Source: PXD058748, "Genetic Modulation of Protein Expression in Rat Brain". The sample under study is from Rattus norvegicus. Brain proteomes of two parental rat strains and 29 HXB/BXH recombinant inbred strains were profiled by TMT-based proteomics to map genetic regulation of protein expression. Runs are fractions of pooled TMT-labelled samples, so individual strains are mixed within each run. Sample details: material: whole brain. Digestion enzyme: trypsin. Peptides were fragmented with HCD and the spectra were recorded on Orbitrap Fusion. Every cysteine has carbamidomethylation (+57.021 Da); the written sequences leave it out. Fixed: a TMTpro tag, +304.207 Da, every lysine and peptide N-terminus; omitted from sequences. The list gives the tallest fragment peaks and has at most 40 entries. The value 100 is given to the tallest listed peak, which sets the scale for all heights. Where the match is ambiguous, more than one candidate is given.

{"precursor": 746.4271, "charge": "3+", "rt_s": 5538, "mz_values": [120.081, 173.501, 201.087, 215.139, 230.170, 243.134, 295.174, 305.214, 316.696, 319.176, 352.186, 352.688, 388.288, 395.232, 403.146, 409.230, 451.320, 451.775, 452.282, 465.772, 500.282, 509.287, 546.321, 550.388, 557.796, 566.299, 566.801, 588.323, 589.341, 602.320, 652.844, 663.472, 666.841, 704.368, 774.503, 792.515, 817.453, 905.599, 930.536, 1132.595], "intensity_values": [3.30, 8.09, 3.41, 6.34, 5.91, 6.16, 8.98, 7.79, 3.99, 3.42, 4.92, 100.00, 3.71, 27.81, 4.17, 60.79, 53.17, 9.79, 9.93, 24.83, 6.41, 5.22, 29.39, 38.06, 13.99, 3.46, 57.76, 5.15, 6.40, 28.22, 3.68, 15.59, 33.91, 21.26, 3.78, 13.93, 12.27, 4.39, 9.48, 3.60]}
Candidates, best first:
* FHDIISDAEIEIVK: 99%
PTMs: only the fixed ones | Calculated mass: 2236.2600 Da | Mass error: -0.2 ppm | Intensity explained: 84% | Bond coverage: 13 of 13 | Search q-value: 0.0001 | Protein: Prolyl 4-hydroxylase subunit alpha-1 (P4ha1, P54001)
Explained peaks:
Imm-F 120.081
internal AE 201.087
internal EI-CO 215.139
internal EI 243.134
b2++ 295.174
tag ion 305.214
b3++ 352.688
internal SDAE 403.146
b4++ 409.230
y1 451.320
b1 452.282
b5++ 465.772
b6-H2O++ 500.282
b6++ 509.287
y2 550.388
b7-H2O++ 557.796
b7++ 566.801
b2 589.341
b8++ 602.320
y3 663.472
b9++ 666.841
b3 704.368
y4-H2O 774.503
y4 792.515
b4 817.453
y5 905.599
b5 930.536
b7 1132.595